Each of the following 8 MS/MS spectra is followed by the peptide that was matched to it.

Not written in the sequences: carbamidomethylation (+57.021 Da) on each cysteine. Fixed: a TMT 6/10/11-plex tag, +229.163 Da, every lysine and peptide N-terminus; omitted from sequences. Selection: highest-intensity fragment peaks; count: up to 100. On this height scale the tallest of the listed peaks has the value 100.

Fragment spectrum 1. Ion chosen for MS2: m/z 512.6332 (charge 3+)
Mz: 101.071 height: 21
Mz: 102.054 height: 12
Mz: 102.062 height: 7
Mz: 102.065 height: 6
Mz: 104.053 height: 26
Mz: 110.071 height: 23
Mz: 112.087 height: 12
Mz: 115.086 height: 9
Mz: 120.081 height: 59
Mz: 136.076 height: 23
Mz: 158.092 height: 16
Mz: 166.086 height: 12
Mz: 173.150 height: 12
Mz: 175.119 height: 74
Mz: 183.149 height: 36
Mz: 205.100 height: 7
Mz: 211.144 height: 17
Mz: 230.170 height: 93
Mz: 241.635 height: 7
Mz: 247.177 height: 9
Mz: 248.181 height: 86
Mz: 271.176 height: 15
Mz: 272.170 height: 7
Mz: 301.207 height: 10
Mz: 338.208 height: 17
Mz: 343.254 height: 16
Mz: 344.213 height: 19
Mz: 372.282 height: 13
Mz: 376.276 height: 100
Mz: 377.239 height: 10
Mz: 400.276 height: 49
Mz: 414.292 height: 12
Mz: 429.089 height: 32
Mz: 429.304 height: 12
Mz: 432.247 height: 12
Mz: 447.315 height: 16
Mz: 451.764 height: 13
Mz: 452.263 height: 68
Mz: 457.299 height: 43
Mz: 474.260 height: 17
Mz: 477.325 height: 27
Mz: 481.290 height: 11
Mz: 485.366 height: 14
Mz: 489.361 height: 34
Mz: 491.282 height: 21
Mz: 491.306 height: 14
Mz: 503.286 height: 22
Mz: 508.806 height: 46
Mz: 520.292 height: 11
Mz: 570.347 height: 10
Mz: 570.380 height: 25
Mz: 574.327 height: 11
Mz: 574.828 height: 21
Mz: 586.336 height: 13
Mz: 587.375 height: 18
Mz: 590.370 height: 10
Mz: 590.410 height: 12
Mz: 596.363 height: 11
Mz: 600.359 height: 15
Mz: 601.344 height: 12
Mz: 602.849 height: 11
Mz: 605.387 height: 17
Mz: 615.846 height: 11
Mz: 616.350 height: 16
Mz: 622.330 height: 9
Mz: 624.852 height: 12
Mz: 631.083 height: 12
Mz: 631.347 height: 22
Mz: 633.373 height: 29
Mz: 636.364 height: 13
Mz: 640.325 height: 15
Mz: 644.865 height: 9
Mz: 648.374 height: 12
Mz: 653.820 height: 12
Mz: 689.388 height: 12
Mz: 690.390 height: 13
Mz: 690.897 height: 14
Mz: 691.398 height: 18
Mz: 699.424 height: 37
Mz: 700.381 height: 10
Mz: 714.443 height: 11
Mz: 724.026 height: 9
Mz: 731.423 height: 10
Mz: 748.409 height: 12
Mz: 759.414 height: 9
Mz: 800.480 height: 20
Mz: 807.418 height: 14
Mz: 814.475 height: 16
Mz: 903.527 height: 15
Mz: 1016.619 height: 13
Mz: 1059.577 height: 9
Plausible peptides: {"NLIETMQTK": 0.99}
Modified residues: only the fixed ones
Precursor error: -1.1 ppm
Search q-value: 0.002
Species: Rattus norvegicus
Fragment matches: y1 376.276 | y2 477.325 | y3 605.387 | b1 344.213 | b2 457.299 | b3 570.380 | b4 699.424 | b5 800.480 | b7 1059.577 | y3-H2O 587.375 | a2 429.304 | Q immonium 101.071 | E immonium 102.054 | M immonium 104.053 | intact tag 230.170

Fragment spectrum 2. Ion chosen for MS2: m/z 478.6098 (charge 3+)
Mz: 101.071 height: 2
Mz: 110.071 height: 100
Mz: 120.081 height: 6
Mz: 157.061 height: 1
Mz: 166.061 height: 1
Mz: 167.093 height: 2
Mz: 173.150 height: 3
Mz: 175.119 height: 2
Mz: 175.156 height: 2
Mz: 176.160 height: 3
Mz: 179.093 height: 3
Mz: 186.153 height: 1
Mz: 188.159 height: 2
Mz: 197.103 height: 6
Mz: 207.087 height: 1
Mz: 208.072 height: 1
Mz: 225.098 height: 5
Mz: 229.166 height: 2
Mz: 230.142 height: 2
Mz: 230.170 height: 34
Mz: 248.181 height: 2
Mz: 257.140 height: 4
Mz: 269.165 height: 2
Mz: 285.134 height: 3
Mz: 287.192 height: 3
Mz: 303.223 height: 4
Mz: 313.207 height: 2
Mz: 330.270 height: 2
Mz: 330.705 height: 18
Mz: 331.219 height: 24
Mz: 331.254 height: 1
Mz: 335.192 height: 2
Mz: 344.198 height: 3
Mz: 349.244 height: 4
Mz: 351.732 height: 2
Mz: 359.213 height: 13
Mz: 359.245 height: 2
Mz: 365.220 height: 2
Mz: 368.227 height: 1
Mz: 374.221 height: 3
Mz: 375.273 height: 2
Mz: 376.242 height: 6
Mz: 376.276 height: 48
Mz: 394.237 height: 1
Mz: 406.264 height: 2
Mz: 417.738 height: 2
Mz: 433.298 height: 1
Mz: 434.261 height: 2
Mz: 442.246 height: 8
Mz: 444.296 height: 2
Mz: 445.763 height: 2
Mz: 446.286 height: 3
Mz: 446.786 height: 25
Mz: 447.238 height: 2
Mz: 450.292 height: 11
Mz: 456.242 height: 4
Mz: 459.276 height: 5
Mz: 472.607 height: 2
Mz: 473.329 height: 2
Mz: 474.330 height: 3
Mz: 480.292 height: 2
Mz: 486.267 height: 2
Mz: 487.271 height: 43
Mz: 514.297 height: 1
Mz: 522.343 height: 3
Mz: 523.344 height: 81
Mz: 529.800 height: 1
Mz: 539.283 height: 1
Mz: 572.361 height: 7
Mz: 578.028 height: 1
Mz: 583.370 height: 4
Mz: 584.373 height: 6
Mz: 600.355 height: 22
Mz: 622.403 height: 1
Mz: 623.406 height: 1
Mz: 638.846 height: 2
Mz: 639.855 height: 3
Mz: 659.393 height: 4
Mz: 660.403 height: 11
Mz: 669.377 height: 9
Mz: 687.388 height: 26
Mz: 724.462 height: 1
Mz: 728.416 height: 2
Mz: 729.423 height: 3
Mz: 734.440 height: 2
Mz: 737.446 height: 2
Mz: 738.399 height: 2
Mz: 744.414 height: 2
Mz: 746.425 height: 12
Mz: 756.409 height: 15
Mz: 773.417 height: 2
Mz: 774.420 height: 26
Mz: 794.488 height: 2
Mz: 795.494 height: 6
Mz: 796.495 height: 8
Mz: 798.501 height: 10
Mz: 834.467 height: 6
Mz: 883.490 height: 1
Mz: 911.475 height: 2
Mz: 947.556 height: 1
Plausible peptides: {"EQLSSHFK": 0.99}
Modified residues: only the fixed ones
Precursor error: -0.3 ppm
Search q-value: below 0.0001
Fragment matches: y1 376.276 | y2 523.344 | y3 660.403 | y3²⁺ 330.705 | y4²⁺ 374.221 | y5 834.467 | y5²⁺ 417.738 | y6 947.556 | b1 359.213 | b2 487.271 | b3 600.355 | b4 687.388 | b5 774.420 | b6 911.475 | b6²⁺ 456.242 | y1-NH3 359.245 | y4-H2O 729.423 | y4-H2O²⁺ 365.220 | y7-NH3²⁺ 529.800 | b4-H2O 669.377 | b5-H2O 756.409 | b6-H2O²⁺ 447.238 | a1 331.219 | a2 459.276 | a3 572.361 | a4 659.393 | a5 746.425 | a6 883.490 | p-H2O³⁺ 472.607 | internal SH-CO 197.103 | internal SH-H2O 207.087 | internal SH 225.098 | internal HF-CO 257.140 | internal HF 285.134 | Q immonium 101.071 | H immonium 110.071 | F immonium 120.081 | intact tag 230.170

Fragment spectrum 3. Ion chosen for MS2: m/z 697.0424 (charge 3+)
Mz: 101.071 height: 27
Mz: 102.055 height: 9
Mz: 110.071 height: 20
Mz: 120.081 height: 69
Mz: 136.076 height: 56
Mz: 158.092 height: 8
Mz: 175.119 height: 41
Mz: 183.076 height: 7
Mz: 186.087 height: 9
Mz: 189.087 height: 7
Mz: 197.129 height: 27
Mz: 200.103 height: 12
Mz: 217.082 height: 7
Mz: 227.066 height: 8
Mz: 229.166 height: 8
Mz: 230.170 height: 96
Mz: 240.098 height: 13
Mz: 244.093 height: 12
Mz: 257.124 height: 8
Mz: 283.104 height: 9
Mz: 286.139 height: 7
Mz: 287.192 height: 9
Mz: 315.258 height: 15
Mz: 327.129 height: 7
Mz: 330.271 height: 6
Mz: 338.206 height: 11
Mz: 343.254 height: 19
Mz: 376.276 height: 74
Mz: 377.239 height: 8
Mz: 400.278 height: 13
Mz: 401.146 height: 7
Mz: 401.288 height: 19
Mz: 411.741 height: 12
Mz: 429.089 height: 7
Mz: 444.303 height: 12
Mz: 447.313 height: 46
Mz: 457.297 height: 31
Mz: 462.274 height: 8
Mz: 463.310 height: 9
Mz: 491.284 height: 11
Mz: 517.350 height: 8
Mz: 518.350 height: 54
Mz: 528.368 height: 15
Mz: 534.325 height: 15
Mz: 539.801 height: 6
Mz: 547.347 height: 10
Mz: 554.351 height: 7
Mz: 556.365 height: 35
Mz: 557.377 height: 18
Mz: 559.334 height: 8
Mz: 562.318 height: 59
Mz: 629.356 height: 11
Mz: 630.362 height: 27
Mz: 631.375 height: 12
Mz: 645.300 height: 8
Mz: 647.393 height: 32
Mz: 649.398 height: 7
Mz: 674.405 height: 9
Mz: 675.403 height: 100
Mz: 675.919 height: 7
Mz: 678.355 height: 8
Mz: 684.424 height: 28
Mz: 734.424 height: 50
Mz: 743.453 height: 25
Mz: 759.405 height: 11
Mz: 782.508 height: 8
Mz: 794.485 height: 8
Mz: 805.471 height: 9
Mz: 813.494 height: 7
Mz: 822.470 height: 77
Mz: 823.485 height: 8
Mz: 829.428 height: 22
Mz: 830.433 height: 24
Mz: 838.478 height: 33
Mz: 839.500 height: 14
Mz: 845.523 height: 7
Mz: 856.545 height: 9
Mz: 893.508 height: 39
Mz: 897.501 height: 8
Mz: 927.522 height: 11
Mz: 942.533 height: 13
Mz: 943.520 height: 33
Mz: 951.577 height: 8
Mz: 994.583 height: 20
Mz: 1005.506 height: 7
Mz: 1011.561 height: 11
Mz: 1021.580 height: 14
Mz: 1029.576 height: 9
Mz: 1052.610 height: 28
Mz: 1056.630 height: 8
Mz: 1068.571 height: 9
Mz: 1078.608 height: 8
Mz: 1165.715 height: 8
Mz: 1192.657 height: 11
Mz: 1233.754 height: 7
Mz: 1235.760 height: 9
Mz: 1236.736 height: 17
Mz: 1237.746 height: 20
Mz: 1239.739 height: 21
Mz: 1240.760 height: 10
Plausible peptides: {"FNALFAQGNYSEAAK": 0.99}
Modified residues: only the fixed ones
Precursor error: +0.4 ppm
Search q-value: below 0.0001
Species: Rattus norvegicus
Fragment matches: y1 376.276 | y2 447.313 | y3 518.350 | y4 647.393 | y5 734.424 | b1 377.239 | b2 491.284 | b3 562.318 | b4 675.403 | b5 822.470 | b6 893.508 | y4-NH3 630.362 | a3 534.325 | internal AQG 257.124 | Q immonium 101.071 | E immonium 102.055 | F immonium 120.081 | Y immonium 136.076 | intact tag 230.170

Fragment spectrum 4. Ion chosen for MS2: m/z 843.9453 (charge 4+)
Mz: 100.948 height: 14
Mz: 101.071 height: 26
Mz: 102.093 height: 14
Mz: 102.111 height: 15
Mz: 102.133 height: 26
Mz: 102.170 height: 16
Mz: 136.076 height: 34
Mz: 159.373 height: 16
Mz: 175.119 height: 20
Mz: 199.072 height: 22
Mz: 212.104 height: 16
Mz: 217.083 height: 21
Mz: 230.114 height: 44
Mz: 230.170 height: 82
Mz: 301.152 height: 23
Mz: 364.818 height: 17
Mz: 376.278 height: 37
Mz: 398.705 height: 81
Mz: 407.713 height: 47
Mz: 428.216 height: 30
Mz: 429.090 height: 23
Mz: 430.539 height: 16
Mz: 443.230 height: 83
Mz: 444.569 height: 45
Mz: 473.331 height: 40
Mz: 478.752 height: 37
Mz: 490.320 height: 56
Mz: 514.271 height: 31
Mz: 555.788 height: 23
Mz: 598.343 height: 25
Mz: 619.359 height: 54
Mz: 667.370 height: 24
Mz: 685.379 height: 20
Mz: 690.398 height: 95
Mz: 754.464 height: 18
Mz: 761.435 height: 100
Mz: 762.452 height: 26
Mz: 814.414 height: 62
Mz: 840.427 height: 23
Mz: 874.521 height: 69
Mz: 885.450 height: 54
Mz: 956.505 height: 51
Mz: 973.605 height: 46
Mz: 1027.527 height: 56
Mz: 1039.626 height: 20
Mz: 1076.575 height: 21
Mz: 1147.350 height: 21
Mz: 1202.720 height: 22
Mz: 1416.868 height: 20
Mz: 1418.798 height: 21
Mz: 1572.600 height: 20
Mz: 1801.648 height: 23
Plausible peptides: {"APEASEAAATQASPTTQLSETQVLAAENK": 0.90}
Modified residues: only the fixed ones
Precursor error: +1.7 ppm
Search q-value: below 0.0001
Species: Rattus norvegicus
Fragment matches: y1 376.278 | y2 490.320 | y3 619.359 | y4 690.398 | y5 761.435 | y6 874.521 | y7 973.605 | b4 598.343 | b5 685.379 | b6 814.414 | b7 885.450 | b8 956.505 | b9 1027.527 | b5-H2O 667.370 | internal SE-H2O 199.072 | internal TQ-H2O 212.104 | internal SE 217.083 | internal TQ 230.114 | internal ATQ 301.152 | internal PTTQ 428.216 | Q immonium 101.071 | intact tag 230.170

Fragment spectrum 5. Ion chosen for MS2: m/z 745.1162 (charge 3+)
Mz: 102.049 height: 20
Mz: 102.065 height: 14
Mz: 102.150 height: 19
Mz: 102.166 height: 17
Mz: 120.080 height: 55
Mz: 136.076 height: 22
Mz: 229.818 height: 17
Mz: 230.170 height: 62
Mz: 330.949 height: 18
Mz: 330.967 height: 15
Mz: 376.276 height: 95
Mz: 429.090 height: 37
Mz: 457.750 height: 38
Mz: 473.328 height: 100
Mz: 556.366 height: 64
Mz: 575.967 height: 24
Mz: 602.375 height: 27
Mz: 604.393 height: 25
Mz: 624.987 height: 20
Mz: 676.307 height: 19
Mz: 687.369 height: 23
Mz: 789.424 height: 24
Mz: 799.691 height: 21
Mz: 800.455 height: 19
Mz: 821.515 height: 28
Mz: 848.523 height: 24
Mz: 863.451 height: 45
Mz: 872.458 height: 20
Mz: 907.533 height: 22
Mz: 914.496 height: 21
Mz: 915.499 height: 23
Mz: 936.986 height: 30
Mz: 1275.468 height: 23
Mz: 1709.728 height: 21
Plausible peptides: {"LVNPPALNQLQTLEPK": 0.90}
Modified residues: only the fixed ones
Precursor error: +0.9 ppm
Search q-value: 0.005
Species: Rattus norvegicus
Fragment matches: y1 376.276 | y2 473.328 | y3 602.375 | b3 556.366 | b6 821.515 | intact tag 230.170

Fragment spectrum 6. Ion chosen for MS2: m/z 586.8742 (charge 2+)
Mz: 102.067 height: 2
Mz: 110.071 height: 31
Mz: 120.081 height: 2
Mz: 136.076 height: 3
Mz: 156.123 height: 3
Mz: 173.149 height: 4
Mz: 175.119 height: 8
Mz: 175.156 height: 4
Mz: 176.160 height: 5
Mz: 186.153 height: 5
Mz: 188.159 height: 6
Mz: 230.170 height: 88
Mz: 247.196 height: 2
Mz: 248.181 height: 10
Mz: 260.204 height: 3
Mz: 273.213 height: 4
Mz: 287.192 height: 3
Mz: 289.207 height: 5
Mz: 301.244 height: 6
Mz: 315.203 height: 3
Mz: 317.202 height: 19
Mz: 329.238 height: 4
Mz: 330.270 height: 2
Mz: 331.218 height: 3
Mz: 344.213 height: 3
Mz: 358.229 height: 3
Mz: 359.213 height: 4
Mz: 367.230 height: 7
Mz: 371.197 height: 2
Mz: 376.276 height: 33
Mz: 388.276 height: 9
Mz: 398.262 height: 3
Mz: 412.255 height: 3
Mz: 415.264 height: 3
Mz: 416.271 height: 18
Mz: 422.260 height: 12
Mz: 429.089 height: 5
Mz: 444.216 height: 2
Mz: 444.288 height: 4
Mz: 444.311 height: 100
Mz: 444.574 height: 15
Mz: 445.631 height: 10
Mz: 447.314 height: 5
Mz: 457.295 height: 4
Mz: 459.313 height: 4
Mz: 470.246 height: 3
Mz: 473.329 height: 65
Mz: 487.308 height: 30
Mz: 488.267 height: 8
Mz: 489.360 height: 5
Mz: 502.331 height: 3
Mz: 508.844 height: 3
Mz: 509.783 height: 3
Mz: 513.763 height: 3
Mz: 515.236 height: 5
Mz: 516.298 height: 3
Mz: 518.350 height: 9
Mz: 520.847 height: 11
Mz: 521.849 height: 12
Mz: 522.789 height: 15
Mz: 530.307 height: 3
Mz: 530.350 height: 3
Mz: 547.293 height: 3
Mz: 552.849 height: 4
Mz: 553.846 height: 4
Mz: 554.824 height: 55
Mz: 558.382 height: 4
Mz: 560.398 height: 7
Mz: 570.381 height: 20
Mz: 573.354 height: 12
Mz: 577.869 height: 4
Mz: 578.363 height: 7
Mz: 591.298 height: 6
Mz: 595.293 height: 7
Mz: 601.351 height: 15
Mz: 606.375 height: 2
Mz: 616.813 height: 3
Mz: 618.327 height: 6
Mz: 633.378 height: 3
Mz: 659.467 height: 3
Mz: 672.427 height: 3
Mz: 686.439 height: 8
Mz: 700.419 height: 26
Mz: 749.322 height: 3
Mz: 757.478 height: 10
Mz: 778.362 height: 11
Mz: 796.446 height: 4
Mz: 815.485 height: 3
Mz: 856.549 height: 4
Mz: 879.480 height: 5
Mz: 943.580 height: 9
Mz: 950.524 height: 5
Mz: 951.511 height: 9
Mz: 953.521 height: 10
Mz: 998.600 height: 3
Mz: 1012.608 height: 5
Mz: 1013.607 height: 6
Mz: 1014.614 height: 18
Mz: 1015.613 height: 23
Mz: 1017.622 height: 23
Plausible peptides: {"SVAVNPK": 0.90}
Modified residues: only the fixed ones
Precursor error: +0.7 ppm
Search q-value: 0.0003
Fragment matches: y1 376.276 | y2 473.329 | y4 686.439 | y5 757.478 | y6 856.549 | b1 317.202 | b2 416.271 | b3 487.308 | b5 700.419 | b2-H2O 398.262 | a1 289.207 | a2 388.276 | a3 459.313 | a5 672.427 | p-H2O²⁺ 577.869 | p-NH3²⁺ 578.363 | intact tag 230.170

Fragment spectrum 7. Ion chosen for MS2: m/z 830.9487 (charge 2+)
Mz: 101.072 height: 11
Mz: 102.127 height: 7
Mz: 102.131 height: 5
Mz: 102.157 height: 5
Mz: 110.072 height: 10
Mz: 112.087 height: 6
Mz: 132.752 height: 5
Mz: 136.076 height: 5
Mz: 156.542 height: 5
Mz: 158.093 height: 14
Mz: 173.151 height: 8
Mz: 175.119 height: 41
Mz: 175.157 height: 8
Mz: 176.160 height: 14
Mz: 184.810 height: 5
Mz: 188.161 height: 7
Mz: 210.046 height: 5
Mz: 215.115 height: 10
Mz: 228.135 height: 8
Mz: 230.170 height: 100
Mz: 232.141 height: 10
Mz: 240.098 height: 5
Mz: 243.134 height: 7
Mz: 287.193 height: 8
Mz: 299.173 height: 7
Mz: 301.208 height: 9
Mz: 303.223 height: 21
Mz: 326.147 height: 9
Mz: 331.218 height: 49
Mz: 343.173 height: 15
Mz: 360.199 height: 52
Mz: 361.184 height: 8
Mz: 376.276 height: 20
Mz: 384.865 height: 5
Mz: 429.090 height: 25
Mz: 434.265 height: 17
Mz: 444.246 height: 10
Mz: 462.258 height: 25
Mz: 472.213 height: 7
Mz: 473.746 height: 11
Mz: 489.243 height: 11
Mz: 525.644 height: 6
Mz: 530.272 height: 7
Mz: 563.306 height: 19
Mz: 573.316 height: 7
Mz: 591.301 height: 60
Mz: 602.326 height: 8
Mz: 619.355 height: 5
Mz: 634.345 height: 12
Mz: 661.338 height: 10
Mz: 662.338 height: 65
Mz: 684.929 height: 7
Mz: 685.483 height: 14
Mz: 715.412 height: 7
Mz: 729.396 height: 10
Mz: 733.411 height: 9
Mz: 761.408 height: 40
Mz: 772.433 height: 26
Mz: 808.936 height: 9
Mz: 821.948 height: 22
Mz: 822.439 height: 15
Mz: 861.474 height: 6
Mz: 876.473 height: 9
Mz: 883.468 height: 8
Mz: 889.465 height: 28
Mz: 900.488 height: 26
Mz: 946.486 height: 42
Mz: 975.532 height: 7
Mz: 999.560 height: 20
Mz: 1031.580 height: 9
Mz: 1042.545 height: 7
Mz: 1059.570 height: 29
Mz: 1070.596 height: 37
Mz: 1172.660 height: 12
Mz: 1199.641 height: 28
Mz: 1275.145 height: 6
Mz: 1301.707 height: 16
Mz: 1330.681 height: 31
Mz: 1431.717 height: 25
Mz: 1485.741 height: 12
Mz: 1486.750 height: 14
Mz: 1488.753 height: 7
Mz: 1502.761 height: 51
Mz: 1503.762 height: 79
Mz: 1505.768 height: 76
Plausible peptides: {"TMEAVQGLLEQGR": 0.99}
Modified residues: only the fixed ones
Precursor error: +0.7 ppm
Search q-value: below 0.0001
Species: Rattus norvegicus
Fragment matches: y1 175.119 | y2 232.141 | y3 360.199 | y4 489.243 | y5 602.326 | y6 715.412 | y7 772.433 | y8 900.488 | y9 999.560 | y10 1070.596 | y11 1199.641 | y12 1330.681 | b1 331.218 | b2 462.258 | b3 591.301 | b4 662.338 | b5 761.408 | b6 889.465 | b7 946.486 | b8 1059.570 | b9 1172.660 | b10 1301.707 | y1-NH3 158.093 | y2-NH3 215.115 | y3-NH3 343.173 | y4-NH3 472.213 | y8-NH3 883.468 | b2-H2O 444.246 | b8-NH3 1042.545 | a1 303.223 | a2 434.265 | a3 563.306 | a4 634.345 | a5 733.411 | a6 861.474 | a8 1031.580 | p-H2O²⁺ 821.948 | p-NH3²⁺ 822.439 | internal VQ 228.135 | internal LE 243.134 | internal AVQ 299.173 | Q immonium 101.072 | R-NH3 immonium 112.087 | intact tag 230.170

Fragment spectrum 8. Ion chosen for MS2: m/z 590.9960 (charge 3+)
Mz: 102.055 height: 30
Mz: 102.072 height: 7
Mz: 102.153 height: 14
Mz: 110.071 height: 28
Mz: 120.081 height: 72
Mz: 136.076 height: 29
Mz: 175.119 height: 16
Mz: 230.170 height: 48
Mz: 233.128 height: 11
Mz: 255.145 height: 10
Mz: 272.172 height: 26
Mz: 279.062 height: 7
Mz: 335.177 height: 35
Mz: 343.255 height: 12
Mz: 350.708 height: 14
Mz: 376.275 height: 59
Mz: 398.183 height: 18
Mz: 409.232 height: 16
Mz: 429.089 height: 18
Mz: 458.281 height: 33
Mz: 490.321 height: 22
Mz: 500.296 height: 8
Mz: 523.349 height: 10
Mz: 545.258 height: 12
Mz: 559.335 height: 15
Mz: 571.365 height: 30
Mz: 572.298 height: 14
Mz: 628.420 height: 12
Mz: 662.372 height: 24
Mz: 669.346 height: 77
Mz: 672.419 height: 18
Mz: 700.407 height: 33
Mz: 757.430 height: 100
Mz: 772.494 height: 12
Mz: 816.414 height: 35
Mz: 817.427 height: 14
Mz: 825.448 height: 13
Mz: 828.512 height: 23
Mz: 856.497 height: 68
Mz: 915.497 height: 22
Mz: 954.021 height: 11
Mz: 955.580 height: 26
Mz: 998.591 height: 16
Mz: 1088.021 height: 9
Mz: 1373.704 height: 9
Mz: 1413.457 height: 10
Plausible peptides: {"LDLEGVVFPYHPR": 0.99}
Modified residues: only the fixed ones
Precursor error: -0.3 ppm
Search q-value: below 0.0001
Species: Rattus norvegicus
Fragment matches: y1 175.119 | y2 272.172 | y3 409.232 | y4 572.298 | y5 669.346 | y5²⁺ 335.177 | y6 816.414 | b1 343.255 | b2 458.281 | b3 571.365 | b4 700.407 | b5 757.430 | b6 856.497 | y2-NH3 255.145 | internal PYH 398.183 | E immonium 102.055 | H immonium 110.071 | F immonium 120.081 | Y immonium 136.076 | intact tag 230.170

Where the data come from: The sample was taken from Rattus norvegicus. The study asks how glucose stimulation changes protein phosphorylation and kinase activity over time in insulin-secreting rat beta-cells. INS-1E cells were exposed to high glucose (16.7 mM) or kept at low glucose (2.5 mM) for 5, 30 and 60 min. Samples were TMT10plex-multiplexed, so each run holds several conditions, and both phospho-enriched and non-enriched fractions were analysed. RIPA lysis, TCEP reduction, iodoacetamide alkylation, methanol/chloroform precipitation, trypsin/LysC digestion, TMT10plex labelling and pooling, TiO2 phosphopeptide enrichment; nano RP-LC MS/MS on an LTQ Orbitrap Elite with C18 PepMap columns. Peptides were produced with trypsin as the protease. Spectra were acquired on LTQ Orbitrap Elite.